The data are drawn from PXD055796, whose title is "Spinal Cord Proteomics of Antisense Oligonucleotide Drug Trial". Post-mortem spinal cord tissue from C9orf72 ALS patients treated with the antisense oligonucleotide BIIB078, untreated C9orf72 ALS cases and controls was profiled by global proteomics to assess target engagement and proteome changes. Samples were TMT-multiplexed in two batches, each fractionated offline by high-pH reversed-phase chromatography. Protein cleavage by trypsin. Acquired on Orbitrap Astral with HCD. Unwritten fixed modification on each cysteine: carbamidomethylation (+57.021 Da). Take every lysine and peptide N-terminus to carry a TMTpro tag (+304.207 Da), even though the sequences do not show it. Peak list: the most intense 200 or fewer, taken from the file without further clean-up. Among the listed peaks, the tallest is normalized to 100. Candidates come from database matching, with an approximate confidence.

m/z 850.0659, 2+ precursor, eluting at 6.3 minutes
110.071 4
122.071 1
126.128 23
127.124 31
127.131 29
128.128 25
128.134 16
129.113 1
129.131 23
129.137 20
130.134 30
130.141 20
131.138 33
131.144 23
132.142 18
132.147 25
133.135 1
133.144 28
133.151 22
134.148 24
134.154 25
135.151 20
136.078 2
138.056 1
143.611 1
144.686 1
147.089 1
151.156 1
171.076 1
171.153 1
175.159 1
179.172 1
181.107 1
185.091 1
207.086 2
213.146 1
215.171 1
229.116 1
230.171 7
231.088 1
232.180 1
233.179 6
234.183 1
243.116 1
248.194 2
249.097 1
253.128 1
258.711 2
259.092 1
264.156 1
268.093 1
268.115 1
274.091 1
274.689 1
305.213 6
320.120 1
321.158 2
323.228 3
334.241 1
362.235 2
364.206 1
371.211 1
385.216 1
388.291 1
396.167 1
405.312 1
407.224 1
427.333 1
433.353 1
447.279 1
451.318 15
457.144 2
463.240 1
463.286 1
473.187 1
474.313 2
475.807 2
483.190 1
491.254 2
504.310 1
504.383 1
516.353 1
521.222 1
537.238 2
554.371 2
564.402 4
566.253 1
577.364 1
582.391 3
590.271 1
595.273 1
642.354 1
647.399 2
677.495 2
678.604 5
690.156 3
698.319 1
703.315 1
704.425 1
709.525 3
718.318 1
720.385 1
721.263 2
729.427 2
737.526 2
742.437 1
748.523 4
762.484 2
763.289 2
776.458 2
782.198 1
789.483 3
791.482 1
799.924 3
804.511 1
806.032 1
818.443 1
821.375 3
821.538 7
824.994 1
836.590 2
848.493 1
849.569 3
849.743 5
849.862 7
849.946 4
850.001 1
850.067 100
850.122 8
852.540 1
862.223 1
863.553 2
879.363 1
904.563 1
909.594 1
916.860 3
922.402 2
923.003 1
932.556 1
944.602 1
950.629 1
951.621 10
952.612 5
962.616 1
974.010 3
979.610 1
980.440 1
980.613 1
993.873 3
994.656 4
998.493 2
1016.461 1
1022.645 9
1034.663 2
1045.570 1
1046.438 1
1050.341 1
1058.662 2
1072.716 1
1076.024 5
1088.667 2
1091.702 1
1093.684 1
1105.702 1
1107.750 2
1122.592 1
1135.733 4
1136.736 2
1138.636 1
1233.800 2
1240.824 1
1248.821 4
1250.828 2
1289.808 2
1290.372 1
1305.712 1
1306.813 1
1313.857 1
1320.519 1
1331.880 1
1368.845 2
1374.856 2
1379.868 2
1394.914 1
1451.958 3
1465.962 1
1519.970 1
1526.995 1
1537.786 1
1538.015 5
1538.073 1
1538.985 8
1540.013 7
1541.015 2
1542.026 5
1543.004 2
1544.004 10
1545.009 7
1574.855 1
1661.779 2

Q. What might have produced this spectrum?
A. KVDALLK
ID confidence: 99%

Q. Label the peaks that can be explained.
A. 451.32 (y_1+), 564.40 (y_2+), 677.50 (y_3+), 748.52 (y_4+), 863.55 (y_5+), 962.62 (y_6+), 737.53 (b_1+), 836.59 (b_2+), 951.62 (b_3+), 1022.65 (b_4+), 1135.73 (b_5+), 1248.82 (b_6+), 944.60 (y_6-H2O+), 709.53 (a_1+), 994.66 (a_4+), 850.07 (parent++), 305.21 (whole tag), 126.13 (tag reporter), 127.12 (tag reporter), 127.13 (tag reporter), 128.13 (tag reporter), 128.13 (tag reporter), 129.13 (tag reporter), 129.14 (tag reporter), 130.13 (tag reporter), 130.14 (tag reporter), 131.14 (tag reporter), 131.14 (tag reporter), 132.14 (tag reporter), 132.15 (tag reporter), 133.14 (tag reporter), 133.15 (tag reporter), 134.15 (tag reporter), 134.15 (tag reporter), 135.15 (tag reporter), 1136.74 (b_5+ M+1)